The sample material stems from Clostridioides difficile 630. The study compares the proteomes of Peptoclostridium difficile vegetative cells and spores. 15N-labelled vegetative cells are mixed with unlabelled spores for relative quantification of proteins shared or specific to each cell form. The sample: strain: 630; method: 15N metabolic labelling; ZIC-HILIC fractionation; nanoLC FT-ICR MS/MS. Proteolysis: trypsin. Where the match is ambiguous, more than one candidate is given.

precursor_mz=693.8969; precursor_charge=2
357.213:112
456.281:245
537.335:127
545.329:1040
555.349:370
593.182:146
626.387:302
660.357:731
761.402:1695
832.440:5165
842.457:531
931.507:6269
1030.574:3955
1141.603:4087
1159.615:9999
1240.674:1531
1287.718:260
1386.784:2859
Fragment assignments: b3 (357.213), b4 (456.281), b5-H2O (537.335), y5 (545.329), b5 (555.349), b6 (626.387), y6 (660.357), y7 (761.402), y8 (832.440), b8 (842.457), y9 (931.507), y10 (1030.574), b11 (1141.603), y11 (1159.615), b12 (1240.674), y12 (1287.718), parent (1386.784)
Call: VKEVVATDGEIVK
Match confidence: near certain
Modifications: none; Chemical formula: C61H107N15O21; Precursor error: +1.9 ppm; Matched intensity: 100%; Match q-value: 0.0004; Protein: Small ribosomal subunit protein bS6 (rpsF, Q181R5); Residues: 26-38